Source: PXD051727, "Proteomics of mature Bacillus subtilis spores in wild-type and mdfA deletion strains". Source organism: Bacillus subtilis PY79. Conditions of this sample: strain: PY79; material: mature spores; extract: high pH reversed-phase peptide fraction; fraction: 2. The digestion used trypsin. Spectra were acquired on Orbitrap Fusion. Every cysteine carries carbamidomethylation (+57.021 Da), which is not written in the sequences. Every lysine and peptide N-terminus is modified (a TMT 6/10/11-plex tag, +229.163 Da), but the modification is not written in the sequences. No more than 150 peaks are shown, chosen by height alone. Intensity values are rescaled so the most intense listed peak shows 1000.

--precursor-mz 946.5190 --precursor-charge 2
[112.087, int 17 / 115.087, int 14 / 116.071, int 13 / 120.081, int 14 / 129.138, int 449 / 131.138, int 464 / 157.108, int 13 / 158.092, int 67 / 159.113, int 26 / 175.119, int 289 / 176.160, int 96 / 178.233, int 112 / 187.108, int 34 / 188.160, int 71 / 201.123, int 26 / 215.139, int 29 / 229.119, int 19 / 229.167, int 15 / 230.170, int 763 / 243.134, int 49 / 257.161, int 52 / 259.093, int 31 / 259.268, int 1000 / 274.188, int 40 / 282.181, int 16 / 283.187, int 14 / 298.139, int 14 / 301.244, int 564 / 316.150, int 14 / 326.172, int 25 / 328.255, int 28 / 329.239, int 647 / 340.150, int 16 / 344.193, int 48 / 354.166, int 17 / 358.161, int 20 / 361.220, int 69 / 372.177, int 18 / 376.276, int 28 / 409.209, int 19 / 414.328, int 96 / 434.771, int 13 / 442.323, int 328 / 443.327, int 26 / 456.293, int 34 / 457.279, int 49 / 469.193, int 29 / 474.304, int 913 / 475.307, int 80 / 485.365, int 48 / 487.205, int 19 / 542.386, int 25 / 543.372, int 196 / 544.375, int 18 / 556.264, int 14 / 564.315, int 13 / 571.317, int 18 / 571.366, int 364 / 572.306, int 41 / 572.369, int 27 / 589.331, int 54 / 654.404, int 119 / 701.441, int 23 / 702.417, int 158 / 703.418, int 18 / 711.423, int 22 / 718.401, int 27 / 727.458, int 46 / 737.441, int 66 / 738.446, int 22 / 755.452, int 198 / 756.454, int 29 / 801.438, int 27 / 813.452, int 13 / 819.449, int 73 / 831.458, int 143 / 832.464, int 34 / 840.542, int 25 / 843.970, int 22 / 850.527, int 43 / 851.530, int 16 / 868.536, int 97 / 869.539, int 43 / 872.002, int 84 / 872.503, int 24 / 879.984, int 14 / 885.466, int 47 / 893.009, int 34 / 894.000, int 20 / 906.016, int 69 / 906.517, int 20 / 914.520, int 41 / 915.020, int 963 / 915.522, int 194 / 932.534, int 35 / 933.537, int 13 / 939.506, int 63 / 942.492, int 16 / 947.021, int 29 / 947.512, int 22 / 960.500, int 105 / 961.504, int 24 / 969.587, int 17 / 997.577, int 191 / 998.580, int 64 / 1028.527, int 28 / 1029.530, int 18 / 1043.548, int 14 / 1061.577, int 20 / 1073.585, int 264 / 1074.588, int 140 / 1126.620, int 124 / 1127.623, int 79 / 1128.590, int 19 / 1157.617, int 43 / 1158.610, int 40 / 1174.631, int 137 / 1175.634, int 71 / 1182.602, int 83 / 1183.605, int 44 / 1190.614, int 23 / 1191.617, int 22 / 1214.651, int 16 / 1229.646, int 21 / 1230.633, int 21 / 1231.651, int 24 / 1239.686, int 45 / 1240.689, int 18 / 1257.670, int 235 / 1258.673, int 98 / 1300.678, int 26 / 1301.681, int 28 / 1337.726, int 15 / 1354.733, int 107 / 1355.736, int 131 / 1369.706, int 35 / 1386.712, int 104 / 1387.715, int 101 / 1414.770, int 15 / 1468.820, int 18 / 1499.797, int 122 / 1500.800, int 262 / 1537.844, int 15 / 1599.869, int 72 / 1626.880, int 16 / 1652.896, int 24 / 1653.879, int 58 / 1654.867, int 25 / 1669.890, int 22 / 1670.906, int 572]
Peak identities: 175.119 is y1 +R, 274.188 is y2 +V, 361.220 is y3 +S, 474.304 is y4 +L, 589.331 is y5 +D, 702.417 is y6 +L, 831.458 is y7 +E, 960.500 is y8 +E, 1073.585 is y9 +I, 1174.631 is y10 +T, 329.239 is b1 +V, 442.323 is b2 +L, 571.366 is b3 +E, 718.401 is b4 +M[Oxidation], 819.449 is b5 +T, 932.534 is b6 +I, 1061.577 is b7 +E, 1190.614 is b8 +E, 157.108 is y1-H2O, 158.092 is y1-NH3, 257.161 is y2-NH3, 344.193 is y3-NH3, 456.293 is y4-H2O, 457.279 is y4-NH3, 571.317 is y5-H2O, 572.306 is y5-NH3, 813.452 is y7-H2O, 942.492 is y8-H2O, 1257.670 is y11-CH4SO, 1386.712 is y12-CH4SO, 1499.797 is y13-CH4SO, 654.404 is b4-CH4SO, 755.452 is b5-CH4SO, 801.438 is b5-H2O, 868.536 is b6-CH4SO, 914.520 is b6-H2O, 997.577 is b7-CH4SO, 1126.620 is b8-CH4SO, 1354.733 is b10-CH4SO, 301.244 is a1, 414.328 is a2, 543.372 is a3, 159.113 is int. SV-CO, 187.108 is int. SV, 201.123 is int. LS, 215.139 is int. TI, 229.119 is int. LD, 243.134 is int. LE, 259.093 is int. EE, 298.139 is int. DLS-H2O, 316.150 is int. DLS, 340.150 is int. ELD-H2O, 354.166 is int. IEE-H2O, 358.161 is int. ELD, 372.177 is int. IEE, 487.205 is int. EELD, 112.087 is imm. R-NH3, 230.170 is whole tag, 129.138 is reporter, 131.138 is reporter, 443.327 is b2 M+1, 475.307 is y4 M+1, 544.375 is a3 M+1, 572.369 is b3 M+1, 703.418 is y6 M+1, 756.454 is b5-CH4SO M+1, 832.464 is y7 M+1, 869.539 is b6-CH4SO M+1, 933.537 is b6 M+1, 961.504 is y8 M+1, 998.580 is b7-CH4SO M+1, 1074.588 is y9 M+1, 1127.623 is b8-CH4SO M+1, 1175.634 is y10 M+1, 1191.617 is b8 M+1, 1258.673 is y11-CH4SO M+1, 1355.736 is b10-CH4SO M+1, 1387.715 is y12-CH4SO M+1
Likeliest peptide: VLEM[Oxidation]TIEELDLSVR
Match probability: 0.99
Calculated monoisotopic mass: 1891.0175 Da; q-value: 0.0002; Protein match: DNA-directed RNA polymerase subunit alpha (rpoA, P20429); Residues: 248-261; Measured neutral mass: 1891.023 Da